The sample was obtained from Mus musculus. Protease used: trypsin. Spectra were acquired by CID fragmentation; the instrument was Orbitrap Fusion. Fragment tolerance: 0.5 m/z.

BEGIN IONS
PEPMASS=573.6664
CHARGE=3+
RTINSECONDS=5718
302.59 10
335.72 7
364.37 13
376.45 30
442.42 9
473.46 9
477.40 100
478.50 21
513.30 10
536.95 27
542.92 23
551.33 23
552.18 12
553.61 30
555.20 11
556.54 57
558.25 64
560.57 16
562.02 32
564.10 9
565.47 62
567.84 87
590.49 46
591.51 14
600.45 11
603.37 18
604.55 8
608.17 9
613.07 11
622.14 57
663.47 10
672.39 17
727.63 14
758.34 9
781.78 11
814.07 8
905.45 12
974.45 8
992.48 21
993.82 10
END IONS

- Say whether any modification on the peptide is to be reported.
  Reportable modification: yes; a TMT 6/10/11-plex tag on the N-terminus and a TMT 6/10/11-plex tag on K12.

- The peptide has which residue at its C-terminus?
  K (lysine).

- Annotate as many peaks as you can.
  477.40 (y2), 567.84 (p-H2O³⁺), 565.47 (b9²⁺), 622.14 (b10²⁺), 556.54 (b9-H2O²⁺), 590.49 (y3), 376.45 (y1), 992.48 (b8), 478.50 (y2+i), 672.39 (b11²⁺), 560.57 (y8²⁺), 727.63 (y4), 591.51 (y3+i), 364.37 (y4²⁺), 905.45 (b7), 600.45 (b4), 613.07 (b10-H2O²⁺), 663.47 (b11-H2O²⁺), 758.34 (b6)

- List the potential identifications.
  [TMT6plex]-GIAEGTFSHLTK[TMT6plex]
Confidence: 99%

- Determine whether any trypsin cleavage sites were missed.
  Zero missed sites.

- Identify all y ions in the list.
  y1, y2, y3, y4 and y8.

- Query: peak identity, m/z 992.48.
  Ion: b8. m/z: 992.48. Corresponds to the first 8 residues (GIAEGTFS), charge 1+.

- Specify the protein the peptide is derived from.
  Leucine-rich repeat transmembrane protein FLRT2 (Flrt2, Q8BLU0), residues 220 to 231.